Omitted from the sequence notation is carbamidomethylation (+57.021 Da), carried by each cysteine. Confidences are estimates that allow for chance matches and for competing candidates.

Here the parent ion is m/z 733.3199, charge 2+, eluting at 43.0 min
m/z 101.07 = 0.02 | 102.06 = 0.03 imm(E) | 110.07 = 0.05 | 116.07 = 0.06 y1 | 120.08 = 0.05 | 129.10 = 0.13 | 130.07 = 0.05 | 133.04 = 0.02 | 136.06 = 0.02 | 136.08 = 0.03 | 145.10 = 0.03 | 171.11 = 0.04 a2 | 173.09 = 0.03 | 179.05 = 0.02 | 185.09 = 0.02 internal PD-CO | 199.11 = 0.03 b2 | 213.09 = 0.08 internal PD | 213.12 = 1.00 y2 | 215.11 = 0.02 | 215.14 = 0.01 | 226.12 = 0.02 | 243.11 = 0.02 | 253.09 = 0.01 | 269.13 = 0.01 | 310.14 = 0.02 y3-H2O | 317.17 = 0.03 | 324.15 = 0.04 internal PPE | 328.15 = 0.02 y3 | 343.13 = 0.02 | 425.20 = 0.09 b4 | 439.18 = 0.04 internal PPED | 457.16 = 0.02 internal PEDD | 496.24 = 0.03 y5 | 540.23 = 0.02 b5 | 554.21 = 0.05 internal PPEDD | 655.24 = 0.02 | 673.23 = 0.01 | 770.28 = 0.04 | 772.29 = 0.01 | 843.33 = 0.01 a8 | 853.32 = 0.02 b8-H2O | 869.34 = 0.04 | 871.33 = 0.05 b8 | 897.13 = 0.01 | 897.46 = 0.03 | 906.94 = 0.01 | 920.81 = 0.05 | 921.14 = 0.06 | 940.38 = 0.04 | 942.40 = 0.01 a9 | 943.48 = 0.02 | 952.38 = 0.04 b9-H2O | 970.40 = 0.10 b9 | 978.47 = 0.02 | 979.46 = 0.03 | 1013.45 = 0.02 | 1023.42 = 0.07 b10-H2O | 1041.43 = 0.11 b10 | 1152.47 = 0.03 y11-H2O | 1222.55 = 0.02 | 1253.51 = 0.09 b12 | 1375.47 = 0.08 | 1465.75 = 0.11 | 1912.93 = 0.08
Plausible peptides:
- TPPEDDSEVAPDPP	99%
Elemental formula: C62H92N14O27; Calculated monoisotopic mass: 1464.6256 Da; Error: -0.3 ppm; Bond coverage: 9 of 13; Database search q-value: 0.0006; From protein: Bile salt-activated lipase (Cel, Q64285); Organism: Mus musculus; Observed mass: 1464.625 Da; Residues the ladder does not order: T1-P2, P3-E4, D6-E8

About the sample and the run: The specimen is from Mus musculus. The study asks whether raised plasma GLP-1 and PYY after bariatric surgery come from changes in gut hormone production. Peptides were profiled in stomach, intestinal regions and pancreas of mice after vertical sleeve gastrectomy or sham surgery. Experimental condition: extract: 80% acetonitrile supernatant, HLB solid phase extraction, reduced and alkylated peptides. The peptides under study were measured in the absence of a protease digestion step. The instrument was Q Exactive.